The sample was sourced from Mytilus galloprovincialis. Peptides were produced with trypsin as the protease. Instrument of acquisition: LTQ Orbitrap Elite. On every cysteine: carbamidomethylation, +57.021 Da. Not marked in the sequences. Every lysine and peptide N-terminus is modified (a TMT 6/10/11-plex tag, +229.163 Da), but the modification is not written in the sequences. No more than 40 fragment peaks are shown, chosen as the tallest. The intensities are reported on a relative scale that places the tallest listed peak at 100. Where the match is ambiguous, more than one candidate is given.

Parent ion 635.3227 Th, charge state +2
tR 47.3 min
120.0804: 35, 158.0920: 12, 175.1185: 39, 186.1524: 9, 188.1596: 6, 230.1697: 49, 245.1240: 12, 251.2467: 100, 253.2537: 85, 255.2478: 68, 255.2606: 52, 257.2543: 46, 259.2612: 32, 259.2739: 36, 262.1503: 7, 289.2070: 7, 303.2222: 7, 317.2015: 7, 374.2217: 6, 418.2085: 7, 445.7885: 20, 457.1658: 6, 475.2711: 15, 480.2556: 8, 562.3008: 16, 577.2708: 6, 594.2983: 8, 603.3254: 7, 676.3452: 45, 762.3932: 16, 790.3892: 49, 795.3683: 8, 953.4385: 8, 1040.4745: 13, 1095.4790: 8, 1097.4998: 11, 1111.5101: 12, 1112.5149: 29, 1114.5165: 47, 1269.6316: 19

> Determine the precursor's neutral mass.
Result 1268.631 Da; calc: (m/z − 1.00728) × 2.

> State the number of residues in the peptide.
Residues: 10.

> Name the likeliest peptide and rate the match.
- SGTSNNFASR (0.99)

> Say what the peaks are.
immonium F: 120.0804
y1-17: 158.0920
y1: 175.1185
cleaved tag: 230.1697
y2-17: 245.1240
y2: 262.1503
a1: 289.2070
b1: 317.2015
b2: 374.2217
b3: 475.2711
y4: 480.2556
b4: 562.3008
y5-17: 577.2708
y5: 594.2983
b5: 676.3452
a6: 762.3932
b6: 790.3892
y7: 795.3683
y9: 953.4385
p: 1269.6316

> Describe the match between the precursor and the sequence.
m/z calculated: 635.3229. Resulting error: -0.3 ppm.

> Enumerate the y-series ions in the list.
y1, y2, y4, y5, y7 and y9.

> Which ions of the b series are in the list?
b1, b2, b3, b4, b5 and b6.